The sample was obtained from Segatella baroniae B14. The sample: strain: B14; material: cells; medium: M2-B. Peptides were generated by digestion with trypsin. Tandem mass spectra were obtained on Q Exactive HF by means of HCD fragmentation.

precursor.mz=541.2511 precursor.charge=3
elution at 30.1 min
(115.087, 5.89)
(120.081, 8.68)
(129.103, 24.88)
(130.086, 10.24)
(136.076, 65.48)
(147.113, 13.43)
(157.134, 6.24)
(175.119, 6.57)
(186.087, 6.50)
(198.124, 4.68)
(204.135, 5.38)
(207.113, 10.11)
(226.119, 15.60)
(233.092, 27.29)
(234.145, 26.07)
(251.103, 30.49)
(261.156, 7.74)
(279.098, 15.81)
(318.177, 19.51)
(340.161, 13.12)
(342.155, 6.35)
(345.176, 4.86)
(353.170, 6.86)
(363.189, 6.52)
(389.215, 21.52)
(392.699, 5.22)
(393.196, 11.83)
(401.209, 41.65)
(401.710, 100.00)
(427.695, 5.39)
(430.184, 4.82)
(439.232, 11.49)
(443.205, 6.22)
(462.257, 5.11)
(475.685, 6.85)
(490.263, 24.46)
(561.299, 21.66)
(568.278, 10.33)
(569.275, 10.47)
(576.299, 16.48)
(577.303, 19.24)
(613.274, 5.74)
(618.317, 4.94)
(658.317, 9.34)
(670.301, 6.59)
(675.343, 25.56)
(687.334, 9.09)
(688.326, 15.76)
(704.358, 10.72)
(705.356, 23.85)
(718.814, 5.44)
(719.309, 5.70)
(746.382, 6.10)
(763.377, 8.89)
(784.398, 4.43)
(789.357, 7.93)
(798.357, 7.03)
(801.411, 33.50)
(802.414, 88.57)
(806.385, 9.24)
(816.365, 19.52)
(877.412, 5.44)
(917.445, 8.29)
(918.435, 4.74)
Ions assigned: 147.113 -> y1; 204.135 -> y2; 261.156 -> y3; 318.177 -> y4; 389.215 -> y5; 490.263 -> y6; 561.299 -> y7; 675.343 -> y8; 806.385 -> y9; 342.155 -> b3; 443.205 -> b4; 816.365 -> b8; 129.103 -> y1-H2O; 130.086 -> y1-NH3; 658.317 -> y8-NH3; 789.357 -> y9-NH3; 613.274 -> b6-H2O; 670.301 -> b7-H2O; 798.357 -> b8-H2O; 186.087 -> int. AGG; 120.081 -> F immonium
Rank 1: FGHTSTGQMNATAGGGK
Estimated confidence: 0.99
Mods: none
Calculated monoisotopic mass: 1620.7315 Da
Mass error: +0.0 ppm
Explained intensity: 27%
Bonds covered: 11 of 16
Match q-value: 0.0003
From protein: Glycosyl hydrolase, family 2 (PBR_1220, D8DV20)
Order taken from the database: F1-H3, S5-Q8
Probably co-isolated: YDPQNVESK (2+), giving 234.145 -> y2; 279.098 -> b2; 363.189 -> y3; 462.257 -> y4; 576.299 -> y5; 704.358 -> y6; 801.411 -> y7